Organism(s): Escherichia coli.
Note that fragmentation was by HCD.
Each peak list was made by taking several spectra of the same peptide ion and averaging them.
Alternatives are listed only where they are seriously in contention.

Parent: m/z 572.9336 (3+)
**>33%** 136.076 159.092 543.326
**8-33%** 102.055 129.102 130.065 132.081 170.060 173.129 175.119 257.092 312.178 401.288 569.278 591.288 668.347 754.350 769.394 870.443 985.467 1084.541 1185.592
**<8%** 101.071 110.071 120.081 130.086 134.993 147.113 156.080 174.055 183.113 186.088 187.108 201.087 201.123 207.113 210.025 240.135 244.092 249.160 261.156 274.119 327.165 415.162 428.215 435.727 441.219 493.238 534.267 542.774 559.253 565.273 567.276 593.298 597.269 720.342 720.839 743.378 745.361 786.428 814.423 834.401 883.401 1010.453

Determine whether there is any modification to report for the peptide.
Nope.

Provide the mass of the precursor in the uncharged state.
1715.779 Da; that is (m/z − 1.00728) times 3.

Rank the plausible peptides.
1. EFKGDVSAEYGSWNK [0.99]

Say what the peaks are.
147.11 is y1; 261.16 is y2; 534.27 is y4; 591.29 is y5; 754.35 is y6; 883.40 is y7; 720.84 is y13++; 834.40 is b8; 129.10 is y1-H2O; 130.09 is y1-NH3; 559.25 is b5-H2O; 745.36 is b7-H2O; 102.06 is a1; 120.08 is imm(F); 136.08 is imm(Y); 159.09 is imm(W)